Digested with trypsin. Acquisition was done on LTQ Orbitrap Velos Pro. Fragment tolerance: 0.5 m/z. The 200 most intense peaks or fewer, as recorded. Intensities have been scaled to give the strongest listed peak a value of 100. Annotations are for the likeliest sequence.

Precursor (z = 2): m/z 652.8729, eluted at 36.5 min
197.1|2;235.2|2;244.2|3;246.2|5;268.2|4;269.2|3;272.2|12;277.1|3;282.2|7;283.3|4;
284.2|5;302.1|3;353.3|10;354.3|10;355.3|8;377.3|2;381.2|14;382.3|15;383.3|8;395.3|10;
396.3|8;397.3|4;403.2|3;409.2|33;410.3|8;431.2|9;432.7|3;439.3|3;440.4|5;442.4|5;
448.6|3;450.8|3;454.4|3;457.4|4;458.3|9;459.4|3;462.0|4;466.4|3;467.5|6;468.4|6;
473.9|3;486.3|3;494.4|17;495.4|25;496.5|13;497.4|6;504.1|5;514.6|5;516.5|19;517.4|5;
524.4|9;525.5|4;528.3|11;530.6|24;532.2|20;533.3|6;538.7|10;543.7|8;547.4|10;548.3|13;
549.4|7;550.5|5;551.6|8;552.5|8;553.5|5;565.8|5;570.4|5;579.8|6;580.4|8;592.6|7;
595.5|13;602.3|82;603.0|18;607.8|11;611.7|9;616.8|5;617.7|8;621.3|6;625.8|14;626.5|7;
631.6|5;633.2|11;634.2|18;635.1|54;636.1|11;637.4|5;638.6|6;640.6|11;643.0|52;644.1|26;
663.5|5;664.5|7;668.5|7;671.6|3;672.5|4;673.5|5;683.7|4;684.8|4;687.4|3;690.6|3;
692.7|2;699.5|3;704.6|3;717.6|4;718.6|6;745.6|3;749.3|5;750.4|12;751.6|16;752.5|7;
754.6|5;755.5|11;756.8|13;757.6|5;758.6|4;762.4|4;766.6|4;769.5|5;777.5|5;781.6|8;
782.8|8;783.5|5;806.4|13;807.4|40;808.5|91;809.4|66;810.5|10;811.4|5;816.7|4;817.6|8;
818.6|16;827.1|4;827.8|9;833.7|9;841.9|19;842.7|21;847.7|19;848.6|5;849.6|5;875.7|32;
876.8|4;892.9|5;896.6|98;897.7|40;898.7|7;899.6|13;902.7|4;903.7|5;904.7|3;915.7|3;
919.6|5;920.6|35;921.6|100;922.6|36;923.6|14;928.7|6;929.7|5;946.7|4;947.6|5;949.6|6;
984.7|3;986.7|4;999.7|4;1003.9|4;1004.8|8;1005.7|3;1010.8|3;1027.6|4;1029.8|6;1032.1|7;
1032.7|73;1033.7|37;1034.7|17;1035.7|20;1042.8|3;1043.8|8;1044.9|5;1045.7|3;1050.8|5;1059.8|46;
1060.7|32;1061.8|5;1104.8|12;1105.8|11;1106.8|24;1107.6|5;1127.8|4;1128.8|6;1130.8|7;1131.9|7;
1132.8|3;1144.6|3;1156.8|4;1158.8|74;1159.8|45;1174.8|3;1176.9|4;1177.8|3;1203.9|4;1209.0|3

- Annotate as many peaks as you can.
  246.2 = y2 +VK, 409.2 = y3 +Y, 524.4 = y4 +D, 750.4 = y6 +IL, 847.7 = y7 +P, 1060.7 = y9 +GR, 458.3 = b4, 668.5 = b6 +PI, 781.6 = b7 +L, 896.6 = b8 +D, 1059.8 = b9 +Y, 1158.8 = b10 +V, 986.7 = y8-NH3, 284.2 = b3-H2O, 440.4 = b4-H2O, 410.3 = y3 M+1, 459.4 = b4 M+1, 525.5 = y4 M+1, 848.6 = y7 M+1, 897.7 = b8 M+1, 1061.8 = y9 M+1, 1159.8 = b10 M+1

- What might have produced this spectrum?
  IMGRPILDYVK
P(correct): 0.99

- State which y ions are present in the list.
  y2, y3, y4, y6, y7 and y9.